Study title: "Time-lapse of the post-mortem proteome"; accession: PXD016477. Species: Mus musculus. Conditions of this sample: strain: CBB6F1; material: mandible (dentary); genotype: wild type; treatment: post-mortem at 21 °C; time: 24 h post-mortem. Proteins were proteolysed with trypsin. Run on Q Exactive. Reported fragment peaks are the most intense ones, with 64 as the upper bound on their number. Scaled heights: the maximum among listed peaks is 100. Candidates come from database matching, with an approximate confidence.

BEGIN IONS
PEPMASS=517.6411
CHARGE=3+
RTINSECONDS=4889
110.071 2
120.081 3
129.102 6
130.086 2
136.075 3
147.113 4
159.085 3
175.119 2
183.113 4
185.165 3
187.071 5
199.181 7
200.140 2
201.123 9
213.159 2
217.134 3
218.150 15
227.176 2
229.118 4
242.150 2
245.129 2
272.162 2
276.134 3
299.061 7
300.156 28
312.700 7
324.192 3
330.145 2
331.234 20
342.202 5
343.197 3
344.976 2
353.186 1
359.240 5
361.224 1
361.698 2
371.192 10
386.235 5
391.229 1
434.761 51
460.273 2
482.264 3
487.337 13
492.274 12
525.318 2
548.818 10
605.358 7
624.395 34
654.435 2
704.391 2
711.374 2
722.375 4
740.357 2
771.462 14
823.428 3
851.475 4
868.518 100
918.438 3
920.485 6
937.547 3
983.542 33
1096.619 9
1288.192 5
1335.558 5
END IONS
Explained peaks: Imm-H = 110.071 | Imm-F = 120.081 | y(1) = 175.119 | int(VI-CO) = 185.165 | int(IL-CO) = 199.181 | int(KA) = 200.140 | a(2) = 201.123 | int(VI) = 213.159 | int(PF-CO) = 217.134 | int(IL) = 227.176 | b(2) = 229.118 | int(PF) = 245.129 | y(5)++ = 312.700 | b(3)-H2O = 324.192 | b(3) = 342.202 | y(3) = 359.240 | y(6)++ = 386.235 | y(7)++ = 434.761 | y(4) = 487.337 | y(8)++ = 492.274 | y(9)++ = 548.818 | y(10)++ = 605.358 | y(5) = 624.395 | y(6) = 771.462 | y(7) = 868.518 | y(8) = 983.542 | y(9) = 1096.619
Matches:
#1 EVILIDPFHKAIR, 99%
Modified residues: none; Monoisotopic mass: 1549.8980 Da; Share of listed intensity explained: 67%; Bonds covered: 10 of 12; Protein: Large ribosomal subunit protein eL15 (Rpl15, Q9CZM2); Precursor neutral mass: 1549.901 Da